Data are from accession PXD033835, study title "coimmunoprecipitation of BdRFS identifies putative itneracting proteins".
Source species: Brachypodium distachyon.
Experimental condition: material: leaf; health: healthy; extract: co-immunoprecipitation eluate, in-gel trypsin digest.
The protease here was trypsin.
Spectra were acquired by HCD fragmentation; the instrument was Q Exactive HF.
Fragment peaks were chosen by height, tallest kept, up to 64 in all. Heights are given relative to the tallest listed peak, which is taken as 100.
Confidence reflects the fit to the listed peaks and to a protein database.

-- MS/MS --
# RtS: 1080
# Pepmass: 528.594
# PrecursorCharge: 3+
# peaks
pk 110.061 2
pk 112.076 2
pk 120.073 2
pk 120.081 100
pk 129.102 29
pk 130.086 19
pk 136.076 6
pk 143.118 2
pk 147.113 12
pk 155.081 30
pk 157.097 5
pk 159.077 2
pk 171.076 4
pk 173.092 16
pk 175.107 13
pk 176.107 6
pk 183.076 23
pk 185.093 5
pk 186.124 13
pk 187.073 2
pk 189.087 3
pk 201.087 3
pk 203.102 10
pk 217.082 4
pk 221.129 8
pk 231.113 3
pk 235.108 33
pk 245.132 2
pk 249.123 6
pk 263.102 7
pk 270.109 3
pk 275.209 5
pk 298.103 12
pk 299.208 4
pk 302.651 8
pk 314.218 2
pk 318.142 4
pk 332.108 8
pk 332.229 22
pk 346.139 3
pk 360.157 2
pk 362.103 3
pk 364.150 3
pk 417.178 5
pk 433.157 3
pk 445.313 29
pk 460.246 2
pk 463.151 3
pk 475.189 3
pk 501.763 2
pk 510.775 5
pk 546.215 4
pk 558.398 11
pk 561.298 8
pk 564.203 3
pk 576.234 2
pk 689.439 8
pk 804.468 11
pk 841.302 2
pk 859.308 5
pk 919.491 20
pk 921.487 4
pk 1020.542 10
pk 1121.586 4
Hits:
1) EADFTTDDMILGKK, 99%
PTMs: none
Chemical formula: C68H110N16O25S
Backbone bonds with an ion: 11 of 13
Protein: NAD-dependent epimerase/dehydratase domain-containing protein (LOC100821428, I1IIN2)
Protein positions: 361-374
Species: Brachypodium distachyon
Stretches of unproven order: E1-A2, D3-F4
Peak annotations: [(120.081, "imm F"), (235.108, "internal DF-CO"), (445.313, "y4"), (129.102, "y1-H2O"), (183.076, "b2-H2O"), (332.229, "y3"), (919.491, "y8"), (130.086, "y1-NH3"), (173.092, "a2"), (186.124, "internal GK"), (175.107, "internal TT-CO"), (147.113, "y1"), (298.103, "b3-H2O"), (558.398, "y5"), (804.468, "y7"), (203.102, "internal TT"), (1020.542, "y9"), (561.298, "y10^2+"), (689.439, "y6"), (332.108, "internal TDD"), (221.129, "internal FT-CO"), (263.102, "internal DF"), (249.123, "internal FT"), (185.093, "internal TT-H2O"), (510.775, "y9^2+"), (275.209, "y2"), (299.208, "internal LGK"), (1121.586, "y10"), (546.215, "b5-H2O"), (217.082, "internal TD"), (364.150, "internal DFT"), (346.139, "internal DFT-H2O"), (463.151, "internal TDDM"), (231.113, "internal FT-H2O"), (189.087, "internal TD-CO"), (201.087, "b2"), (433.157, "internal TTDD"), (475.189, "internal DDMI"), (362.103, "internal DDM"), (159.077, "internal AD-CO"), (460.246, "y8^2+"), (245.132, "internal MI"), (314.218, "y3-H2O"), (501.763, "y9-H2O^2+"), (187.073, "internal AD"), (360.157, "internal DMI")]